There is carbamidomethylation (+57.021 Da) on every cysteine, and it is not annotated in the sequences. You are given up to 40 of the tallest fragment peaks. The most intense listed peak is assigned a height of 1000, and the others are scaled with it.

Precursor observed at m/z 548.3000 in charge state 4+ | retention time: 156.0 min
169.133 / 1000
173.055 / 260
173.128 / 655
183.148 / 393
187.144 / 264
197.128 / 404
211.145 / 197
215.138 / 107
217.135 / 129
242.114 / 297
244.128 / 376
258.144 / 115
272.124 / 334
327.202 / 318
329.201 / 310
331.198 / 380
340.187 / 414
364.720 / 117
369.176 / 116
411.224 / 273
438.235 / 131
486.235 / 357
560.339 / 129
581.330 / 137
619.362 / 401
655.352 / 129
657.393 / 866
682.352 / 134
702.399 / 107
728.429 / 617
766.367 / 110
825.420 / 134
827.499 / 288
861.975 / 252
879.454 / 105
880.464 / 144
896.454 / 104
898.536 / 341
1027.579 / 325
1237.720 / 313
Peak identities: int. VP-CO at 169.133 | b2+ at 173.055 | int. PL-CO at 183.148 | int. VP at 197.128 | int. PL at 211.145 | int. PGS at 242.114 | a3+ at 244.128 | b3+ at 272.124 | int. PTK at 327.202 | y6++ at 329.201 | y3+ at 331.198 | int. PLE at 340.187 | y7++ at 364.720 | b4+ at 369.176 | int. PLEA at 411.224 | int. PVPGS at 438.235 | int. PGSPF at 486.235 | y5+ at 560.339 | int. PLEAVA at 581.330 | y12++ at 619.362 | y6+ at 657.393 | y7+ at 728.429 | y8+ at 827.499 | y17++ at 861.975 | y9+ at 898.536 | y10+ at 1027.579 | y12+ at 1237.720
Sequence: DGVPVPGSPFPLEAVAPTKPSK
Confidence: 99%
Also possible: nothing close
Modified residues: none
Formula: C101H160N24O30
Precursor mass error: -1.1 ppm
Matched intensity: 81%
Bonds covered: 12 of 21
Protein's organism: Homo sapiens
Observed mass: 2189.171 Da
Residues the ladder does not order: D1-G2, P6-F10, P11-L12, T18-K19, P20-K22

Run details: The material is from Homo sapiens. Extracellular matrix remodelling in varicose saphenous veins was compared with normal saphenous veins using proteomics. ECM proteins were sequentially extracted with NaCl and guanidine hydrochloride from tissue of six patients per group. The sample: material: saphenous vein tissue; clinical group: normal saphenous vein; extract: 4 M guanidine hydrochloride extract. Fragmentation = HCD.